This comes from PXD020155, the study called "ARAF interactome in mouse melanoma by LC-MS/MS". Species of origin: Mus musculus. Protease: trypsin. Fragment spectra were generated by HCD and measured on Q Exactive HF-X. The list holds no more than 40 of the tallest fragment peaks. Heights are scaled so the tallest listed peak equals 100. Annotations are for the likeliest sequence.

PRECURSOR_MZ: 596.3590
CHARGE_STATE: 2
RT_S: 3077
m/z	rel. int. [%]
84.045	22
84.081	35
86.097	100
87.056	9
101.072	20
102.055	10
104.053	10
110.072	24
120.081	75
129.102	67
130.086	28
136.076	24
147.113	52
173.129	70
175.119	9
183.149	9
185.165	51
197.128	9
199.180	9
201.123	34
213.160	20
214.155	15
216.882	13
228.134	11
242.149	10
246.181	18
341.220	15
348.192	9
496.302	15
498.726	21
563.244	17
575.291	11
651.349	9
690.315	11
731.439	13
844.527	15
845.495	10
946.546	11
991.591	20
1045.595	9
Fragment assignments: 147.113 -> y1+ +K, 246.181 -> y2+ +V, 731.439 -> y6+, 844.527 -> y7+ +I, 991.591 -> y8+ +F, 496.302 -> y8++, 201.123 -> b2+ +SL, 348.192 -> b3+ +F, 946.546 -> b8+, 1045.595 -> b9+ +V, 129.102 -> y1-H2O+, 130.086 -> y1-NH3+, 173.129 -> a2+, 185.165 -> int(IV-CO), 213.160 -> int(IV), 84.081 -> K-NH3 immonium, 86.097 -> L/I immonium, 120.081 -> F immonium
Candidates, best first:
1. SLFIDRTIVK, firm
Modifications: none; Elemental formula: C55H94N14O15; Error: +1.0 ppm; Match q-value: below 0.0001; Species: Mus musculus; Measured neutral mass: 1190.703 Da